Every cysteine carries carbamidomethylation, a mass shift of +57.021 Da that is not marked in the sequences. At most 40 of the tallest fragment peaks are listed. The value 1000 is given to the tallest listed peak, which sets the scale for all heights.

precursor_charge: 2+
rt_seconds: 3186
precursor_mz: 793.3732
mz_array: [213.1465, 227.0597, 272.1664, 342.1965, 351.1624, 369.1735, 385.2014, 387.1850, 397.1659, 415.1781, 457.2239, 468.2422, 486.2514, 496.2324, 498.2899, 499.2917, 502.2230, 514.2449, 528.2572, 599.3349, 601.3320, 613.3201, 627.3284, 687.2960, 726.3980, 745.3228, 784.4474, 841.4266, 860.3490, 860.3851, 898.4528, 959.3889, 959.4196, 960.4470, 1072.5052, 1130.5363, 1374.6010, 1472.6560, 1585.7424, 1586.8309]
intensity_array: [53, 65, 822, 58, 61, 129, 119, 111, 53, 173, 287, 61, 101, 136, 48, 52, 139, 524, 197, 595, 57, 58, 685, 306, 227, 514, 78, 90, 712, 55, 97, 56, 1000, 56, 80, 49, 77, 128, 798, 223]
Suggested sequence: LVEDGIVDGWDDPR
Confidence: 99%
Elemental formula: C69H104N18O25 | Precursor mass error: -6.4 ppm | Explained intensity: 82% | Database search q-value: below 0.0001
Peak annotations: [(272.17, "y2"), (342.20, "b3"), (415.18, "int(EDGI)"), (457.22, "b4"), (486.25, "a5"), (496.23, "b5-H2O"), (502.22, "y4"), (514.24, "b5"), (599.33, "a6"), (627.33, "b6"), (687.30, "y12^2"), (726.40, "b7"), (745.32, "y6"), (841.43, "b8"), (860.35, "y7"), (898.45, "b9"), (959.42, "y8"), (1072.51, "y9"), (1472.66, "y13"), (1585.74, "prec")]

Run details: Proteins were proteolysed with trypsin.